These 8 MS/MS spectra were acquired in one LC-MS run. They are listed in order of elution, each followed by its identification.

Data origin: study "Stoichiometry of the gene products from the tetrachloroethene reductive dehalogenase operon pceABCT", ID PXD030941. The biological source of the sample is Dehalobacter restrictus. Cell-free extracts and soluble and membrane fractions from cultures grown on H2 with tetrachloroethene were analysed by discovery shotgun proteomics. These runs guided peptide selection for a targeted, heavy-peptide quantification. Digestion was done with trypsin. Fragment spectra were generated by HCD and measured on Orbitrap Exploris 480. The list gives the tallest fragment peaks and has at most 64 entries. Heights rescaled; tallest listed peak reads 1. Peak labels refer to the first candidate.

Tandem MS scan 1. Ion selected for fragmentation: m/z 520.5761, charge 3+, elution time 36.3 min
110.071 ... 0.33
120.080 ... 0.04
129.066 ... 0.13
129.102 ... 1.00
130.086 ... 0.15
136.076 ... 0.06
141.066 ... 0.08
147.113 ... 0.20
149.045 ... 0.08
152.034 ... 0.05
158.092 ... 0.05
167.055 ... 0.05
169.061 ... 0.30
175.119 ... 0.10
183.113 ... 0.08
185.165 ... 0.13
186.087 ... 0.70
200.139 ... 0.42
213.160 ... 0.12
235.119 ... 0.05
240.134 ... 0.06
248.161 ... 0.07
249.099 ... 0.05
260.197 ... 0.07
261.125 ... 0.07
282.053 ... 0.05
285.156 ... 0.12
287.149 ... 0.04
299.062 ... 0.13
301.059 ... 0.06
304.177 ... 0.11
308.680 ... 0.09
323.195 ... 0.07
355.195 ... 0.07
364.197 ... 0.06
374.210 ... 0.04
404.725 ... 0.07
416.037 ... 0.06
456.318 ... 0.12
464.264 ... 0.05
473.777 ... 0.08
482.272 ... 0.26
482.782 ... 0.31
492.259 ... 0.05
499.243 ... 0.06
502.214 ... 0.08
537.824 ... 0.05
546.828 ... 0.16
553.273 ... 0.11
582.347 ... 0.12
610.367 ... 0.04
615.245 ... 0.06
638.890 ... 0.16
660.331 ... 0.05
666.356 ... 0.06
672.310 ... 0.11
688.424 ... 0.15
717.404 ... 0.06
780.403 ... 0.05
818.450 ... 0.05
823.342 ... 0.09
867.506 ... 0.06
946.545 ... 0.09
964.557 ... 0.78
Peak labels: 110.071 Imm-H, 129.102 y1-18, 130.086 y1-17, 147.113 y1, 260.197 y2, 499.243 parent-64(3+), 615.245 b11(2+), 823.342 y7
Proposed sequence: HM[Oxidation]GKPAVC[Carbamidomethyl]GC[Carbamidomethyl]DALK (90%)
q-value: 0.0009
Looks chimeric with: GQVLAKPGSIKPHTK [z=3] - 186.087 b2, 248.161 y2, 285.156 b3, 482.272 y4, 610.367 y5, 867.506 y8, 964.557 y9

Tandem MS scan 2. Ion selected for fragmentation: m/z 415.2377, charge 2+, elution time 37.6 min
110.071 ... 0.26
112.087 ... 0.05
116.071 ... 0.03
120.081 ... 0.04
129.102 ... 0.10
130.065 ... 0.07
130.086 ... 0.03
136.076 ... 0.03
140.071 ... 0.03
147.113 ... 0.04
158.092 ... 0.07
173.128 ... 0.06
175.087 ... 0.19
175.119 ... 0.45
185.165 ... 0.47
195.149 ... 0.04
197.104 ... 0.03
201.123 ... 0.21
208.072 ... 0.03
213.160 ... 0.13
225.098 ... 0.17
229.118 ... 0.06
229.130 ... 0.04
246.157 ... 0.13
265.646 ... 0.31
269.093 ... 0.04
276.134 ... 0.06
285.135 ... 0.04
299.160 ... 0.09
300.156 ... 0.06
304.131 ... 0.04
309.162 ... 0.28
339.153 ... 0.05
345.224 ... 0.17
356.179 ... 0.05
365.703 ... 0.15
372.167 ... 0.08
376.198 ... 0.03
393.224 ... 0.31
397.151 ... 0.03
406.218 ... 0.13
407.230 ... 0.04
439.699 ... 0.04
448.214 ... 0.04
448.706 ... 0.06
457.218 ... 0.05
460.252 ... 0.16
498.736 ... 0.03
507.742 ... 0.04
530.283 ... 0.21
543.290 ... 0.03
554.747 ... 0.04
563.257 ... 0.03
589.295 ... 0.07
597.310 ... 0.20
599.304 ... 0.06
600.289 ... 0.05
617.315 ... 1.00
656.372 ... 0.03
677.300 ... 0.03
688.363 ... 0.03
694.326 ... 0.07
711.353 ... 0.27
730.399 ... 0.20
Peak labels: 110.071 Imm-H, 112.087 Imm-R-17, 120.081 Imm-F, 158.092 y1-17, 173.128 LS-28 internal, 175.119 y1, 185.165 a2, 195.149 b2-18, 197.104 SH-28 internal, 201.123 LS internal, 213.160 b2, 225.098 SH internal, 229.130 y2-17, 246.157 y2, 265.646 y4(2+), 285.135 HF internal, 300.156 y5-18(2+), 309.162 y5(2+), 365.703 y6(2+), 372.167 SHF internal, 376.198 y3-17, 393.224 y3, 530.283 y4, 599.304 y5-18, 600.289 y5-17, 617.315 y5, 730.399 y6
Proposed sequence: VLSHFAR (99%)
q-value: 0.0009

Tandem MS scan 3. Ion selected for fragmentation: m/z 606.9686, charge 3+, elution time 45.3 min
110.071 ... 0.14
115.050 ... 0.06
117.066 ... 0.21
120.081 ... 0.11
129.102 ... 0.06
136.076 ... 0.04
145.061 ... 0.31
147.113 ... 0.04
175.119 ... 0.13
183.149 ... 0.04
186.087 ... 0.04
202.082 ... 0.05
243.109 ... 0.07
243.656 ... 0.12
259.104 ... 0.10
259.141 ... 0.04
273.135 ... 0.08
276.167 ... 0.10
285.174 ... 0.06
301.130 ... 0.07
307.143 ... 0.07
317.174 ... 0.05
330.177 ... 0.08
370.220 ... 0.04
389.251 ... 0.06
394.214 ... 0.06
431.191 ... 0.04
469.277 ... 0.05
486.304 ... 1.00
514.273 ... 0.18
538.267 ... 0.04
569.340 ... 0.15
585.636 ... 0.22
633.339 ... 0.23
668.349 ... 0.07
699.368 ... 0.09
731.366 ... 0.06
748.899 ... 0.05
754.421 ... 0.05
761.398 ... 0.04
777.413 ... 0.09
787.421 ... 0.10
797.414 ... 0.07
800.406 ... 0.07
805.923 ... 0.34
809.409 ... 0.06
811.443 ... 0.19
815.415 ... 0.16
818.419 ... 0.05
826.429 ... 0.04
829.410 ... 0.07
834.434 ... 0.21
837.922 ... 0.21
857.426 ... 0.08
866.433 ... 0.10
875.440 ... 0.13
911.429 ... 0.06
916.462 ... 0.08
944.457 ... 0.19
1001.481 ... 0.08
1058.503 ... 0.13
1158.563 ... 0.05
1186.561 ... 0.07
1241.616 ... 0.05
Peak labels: 115.050 GG internal, 117.066 a2, 120.081 Imm-F, 145.061 b2, 175.119 y1, 186.087 GQ internal, 202.082 b3, 243.109 GGQ internal, 243.656 y4(2+), 259.104 b4, 259.141 y2-17, 276.167 y2, 285.174 y5-64(2+), 317.174 y5(2+), 370.220 GGVR internal, 389.251 y3, 431.191 PGFE internal, 469.277 y4-17, 486.304 y4, 514.273 b6, 569.340 y5-64, 585.636 parent-64(3+), 633.339 y5, 668.349 b8, 699.368 y13-64(2+), 731.366 y13(2+), 754.421 y7-64, 761.398 y6, 777.413 y15-64(2+), 787.421 a9, 800.406 y7-18, 805.923 y16-64(2+), 809.409 y15(2+), 811.443 y8-64, 815.415 b9, 818.419 y7, 829.410 y16-17(2+), 834.434 y17-64(2+), 837.922 y16(2+), 857.426 y8-18, 866.433 y17(2+), 875.440 y8, 916.462 a10, 944.457 b10, 1001.481 b11, 1058.503 b12, 1158.563 a13, 1186.561 b13
Proposed sequence: SGGGVRPGFEGGQM[Oxidation]PITR (99%)
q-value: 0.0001

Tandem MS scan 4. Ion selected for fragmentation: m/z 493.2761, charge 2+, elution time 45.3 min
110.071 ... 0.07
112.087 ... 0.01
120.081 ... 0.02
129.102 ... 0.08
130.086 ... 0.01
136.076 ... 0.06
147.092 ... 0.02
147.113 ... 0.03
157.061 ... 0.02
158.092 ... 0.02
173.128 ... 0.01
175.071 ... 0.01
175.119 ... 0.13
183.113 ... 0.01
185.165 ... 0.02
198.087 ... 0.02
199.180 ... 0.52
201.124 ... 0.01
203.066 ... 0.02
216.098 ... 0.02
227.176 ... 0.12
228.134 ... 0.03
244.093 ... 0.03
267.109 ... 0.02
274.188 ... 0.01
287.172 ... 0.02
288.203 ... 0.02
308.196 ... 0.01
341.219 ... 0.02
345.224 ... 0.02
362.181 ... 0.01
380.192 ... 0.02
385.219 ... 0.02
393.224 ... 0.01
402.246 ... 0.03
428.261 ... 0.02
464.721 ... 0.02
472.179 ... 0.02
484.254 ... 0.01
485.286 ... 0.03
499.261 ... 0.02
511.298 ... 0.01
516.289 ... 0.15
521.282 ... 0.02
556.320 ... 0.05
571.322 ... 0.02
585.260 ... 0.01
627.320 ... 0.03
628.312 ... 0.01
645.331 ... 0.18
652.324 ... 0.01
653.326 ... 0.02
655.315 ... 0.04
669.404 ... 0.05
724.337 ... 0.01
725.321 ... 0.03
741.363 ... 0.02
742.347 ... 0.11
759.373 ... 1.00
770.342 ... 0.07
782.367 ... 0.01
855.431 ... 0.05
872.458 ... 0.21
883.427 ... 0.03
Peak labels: 112.087 Imm-R-17, 158.092 y1-17, 175.119 y1, 199.180 a2, 216.098 NE-28 internal, 227.176 b2, 228.134 LN internal, 244.093 NE internal, 288.203 y2, 341.219 b3, 380.192 y6(2+), 385.219 y3-17, 402.246 y3, 472.179 NENN internal, 499.261 y4-17, 516.289 y4, 627.320 y5-18, 645.331 y5, 741.363 y6-18, 742.347 y6-17, 759.373 y6, 855.431 y7-17, 872.458 y7
Proposed sequence: LLNENNLR (99%)
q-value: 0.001

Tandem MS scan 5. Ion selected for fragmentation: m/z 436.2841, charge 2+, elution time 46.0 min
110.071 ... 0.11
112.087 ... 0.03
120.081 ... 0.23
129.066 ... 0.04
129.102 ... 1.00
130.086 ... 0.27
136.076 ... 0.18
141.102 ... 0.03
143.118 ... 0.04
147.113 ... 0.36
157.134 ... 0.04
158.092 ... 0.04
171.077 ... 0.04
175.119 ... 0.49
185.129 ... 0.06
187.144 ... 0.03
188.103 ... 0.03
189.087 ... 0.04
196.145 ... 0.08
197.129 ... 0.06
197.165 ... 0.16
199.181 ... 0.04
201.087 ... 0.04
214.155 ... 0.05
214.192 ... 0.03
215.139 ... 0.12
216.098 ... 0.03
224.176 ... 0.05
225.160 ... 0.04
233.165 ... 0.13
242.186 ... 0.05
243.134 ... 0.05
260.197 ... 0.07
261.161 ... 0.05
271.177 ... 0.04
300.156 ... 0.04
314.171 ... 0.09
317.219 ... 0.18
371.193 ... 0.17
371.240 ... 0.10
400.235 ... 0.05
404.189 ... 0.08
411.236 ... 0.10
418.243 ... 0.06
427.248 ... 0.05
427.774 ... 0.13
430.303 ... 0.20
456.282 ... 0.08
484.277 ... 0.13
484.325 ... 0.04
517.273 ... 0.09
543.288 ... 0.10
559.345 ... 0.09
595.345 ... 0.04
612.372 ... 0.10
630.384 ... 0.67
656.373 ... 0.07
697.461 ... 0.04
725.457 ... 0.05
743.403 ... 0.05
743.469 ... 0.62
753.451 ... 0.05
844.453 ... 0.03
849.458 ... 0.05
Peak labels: 129.102 y1-18, 130.086 y1-17, 147.113 y1, 214.192 a2, 224.176 b2-18, 225.160 b2-17, 242.186 b2, 260.197 y2, 300.156 ELG internal, 314.171 LAE internal, 317.219 y3, 371.193 AELG internal, 427.774 parent-17(2+), 430.303 y4, 559.345 y5, 595.345 b6-17, 612.372 b6, 630.384 y6, 697.461 a7, 725.457 b7, 743.469 y7
Proposed sequence: KLAELGIK (99%)
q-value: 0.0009

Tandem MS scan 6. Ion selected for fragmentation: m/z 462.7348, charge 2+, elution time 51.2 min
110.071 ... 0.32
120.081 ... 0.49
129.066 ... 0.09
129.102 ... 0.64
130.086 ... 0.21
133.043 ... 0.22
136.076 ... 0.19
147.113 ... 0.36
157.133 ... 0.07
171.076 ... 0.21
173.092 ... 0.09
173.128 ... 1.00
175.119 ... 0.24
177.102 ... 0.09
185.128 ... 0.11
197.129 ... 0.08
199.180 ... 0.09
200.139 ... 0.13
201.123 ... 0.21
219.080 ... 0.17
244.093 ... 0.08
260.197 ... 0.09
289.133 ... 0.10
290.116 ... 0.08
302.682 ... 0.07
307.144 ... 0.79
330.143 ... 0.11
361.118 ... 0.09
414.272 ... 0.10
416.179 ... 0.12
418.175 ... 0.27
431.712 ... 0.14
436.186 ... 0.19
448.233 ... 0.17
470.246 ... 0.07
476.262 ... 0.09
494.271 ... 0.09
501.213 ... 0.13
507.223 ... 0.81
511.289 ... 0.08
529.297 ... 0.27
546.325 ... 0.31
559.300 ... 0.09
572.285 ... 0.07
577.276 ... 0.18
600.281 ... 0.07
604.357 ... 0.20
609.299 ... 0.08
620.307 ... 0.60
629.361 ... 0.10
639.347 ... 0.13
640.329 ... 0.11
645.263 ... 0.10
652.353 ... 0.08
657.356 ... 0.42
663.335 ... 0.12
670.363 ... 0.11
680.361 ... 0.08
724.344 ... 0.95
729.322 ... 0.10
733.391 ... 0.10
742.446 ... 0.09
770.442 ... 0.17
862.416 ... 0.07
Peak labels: 120.081 Imm-F, 133.043 Imm-C(cam), 173.128 a2, 175.119 y1, 201.123 b2, 448.233 y3, 577.276 y4, 724.344 y5
Proposed sequence: TVFEC[Carbamidomethyl]IR (95%)
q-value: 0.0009

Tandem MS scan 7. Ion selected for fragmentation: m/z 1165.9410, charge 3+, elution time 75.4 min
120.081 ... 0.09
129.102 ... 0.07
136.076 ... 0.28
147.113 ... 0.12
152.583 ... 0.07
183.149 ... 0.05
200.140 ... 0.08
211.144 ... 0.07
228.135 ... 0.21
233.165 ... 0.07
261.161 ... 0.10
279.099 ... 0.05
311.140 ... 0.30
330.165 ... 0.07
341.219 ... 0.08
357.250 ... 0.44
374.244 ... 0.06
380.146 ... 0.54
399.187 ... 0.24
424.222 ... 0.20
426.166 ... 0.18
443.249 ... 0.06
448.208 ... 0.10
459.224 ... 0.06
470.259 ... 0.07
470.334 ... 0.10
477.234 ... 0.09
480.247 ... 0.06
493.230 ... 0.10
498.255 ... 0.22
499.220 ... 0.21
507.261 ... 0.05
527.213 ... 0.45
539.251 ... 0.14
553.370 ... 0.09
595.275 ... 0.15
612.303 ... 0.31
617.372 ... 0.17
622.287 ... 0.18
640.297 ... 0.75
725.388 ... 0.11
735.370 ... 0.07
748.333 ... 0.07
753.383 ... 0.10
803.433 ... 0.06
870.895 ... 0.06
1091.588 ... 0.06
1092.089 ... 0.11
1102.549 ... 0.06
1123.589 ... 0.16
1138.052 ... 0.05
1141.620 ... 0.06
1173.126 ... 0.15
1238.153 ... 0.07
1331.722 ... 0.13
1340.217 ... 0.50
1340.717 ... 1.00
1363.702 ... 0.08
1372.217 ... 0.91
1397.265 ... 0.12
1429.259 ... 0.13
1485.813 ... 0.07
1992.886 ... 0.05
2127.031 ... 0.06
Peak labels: 120.081 Imm-F, 129.102 y1-18, 136.076 Imm-Y, 147.113 y1, 183.149 IP-28 internal, 200.140 NI-28 internal, 211.144 IP internal, 228.135 NI internal, 233.165 FL-28 internal, 261.161 FL internal, 279.099 DY internal, 311.140 YF internal, 357.250 y3, 374.244 FLI internal, 380.146 b3, 399.187 PTAE internal, 424.222 YFL internal, 426.166 DYF internal, 470.334 y4, 498.255 PTAEV internal, 499.220 a4, 527.213 b4, 539.251 DYFL internal, 553.370 y5-64, 612.303 a5, 617.372 y5, 622.287 b5-18, 640.297 b5, 725.388 a6, 735.370 b6-18, 753.383 b6, 803.433 y7, 1091.588 y19-64(2+), 1092.089 y19-64(2+)+i, 1123.589 y19(2+), 1141.620 y10-17, 1173.126 y20(2+), 1340.217 y24-64(2+), 1340.717 y24-64(2+)+i, 1363.702 y24-17(2+), 1372.217 y24(2+)
Proposed sequence: TDYFLIPTAEVPVTNIYRDEILEADM[Oxidation]LPIK (90%)
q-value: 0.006

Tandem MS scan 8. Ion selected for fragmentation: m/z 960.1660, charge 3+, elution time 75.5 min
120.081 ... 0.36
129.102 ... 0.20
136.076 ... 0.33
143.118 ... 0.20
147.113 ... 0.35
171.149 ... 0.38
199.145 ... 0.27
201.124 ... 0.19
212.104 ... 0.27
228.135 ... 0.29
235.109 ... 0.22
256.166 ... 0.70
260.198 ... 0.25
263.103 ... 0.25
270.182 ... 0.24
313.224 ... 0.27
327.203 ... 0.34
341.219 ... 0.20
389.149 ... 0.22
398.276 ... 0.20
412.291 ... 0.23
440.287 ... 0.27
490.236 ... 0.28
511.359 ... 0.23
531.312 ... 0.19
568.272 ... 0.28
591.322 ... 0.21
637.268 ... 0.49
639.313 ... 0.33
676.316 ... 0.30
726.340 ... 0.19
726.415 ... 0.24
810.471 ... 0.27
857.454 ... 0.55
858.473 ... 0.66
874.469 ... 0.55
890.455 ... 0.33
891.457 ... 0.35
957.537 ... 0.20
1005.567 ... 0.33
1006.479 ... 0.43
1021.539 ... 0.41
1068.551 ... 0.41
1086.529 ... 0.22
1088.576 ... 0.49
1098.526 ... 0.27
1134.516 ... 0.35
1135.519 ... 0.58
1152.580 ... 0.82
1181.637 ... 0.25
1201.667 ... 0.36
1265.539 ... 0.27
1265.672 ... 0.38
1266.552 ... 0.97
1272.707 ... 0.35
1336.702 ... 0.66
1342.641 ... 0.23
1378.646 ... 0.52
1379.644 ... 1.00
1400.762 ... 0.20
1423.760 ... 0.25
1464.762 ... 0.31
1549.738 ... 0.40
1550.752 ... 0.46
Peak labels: 120.081 Imm-F, 129.102 y1-18, 136.076 Imm-Y, 147.113 y1, 260.198 y2, 591.322 b10(2+), 726.415 b6, 857.454 b7, 1068.551 b9, 1086.529 y8, 1181.637 b10, 1342.641 y10, 1423.760 b12
Proposed sequence: LREVLDMPNLIEIQQNSYEWFLK (90%)
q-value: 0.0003
Looks chimeric with: VVGLGILMEDTLWNNSR [z=2] - 199.145 b2, 256.166 b3, 490.236 y4, 676.316 y5, 890.455 y7, 1134.516 y9, 1378.646 y11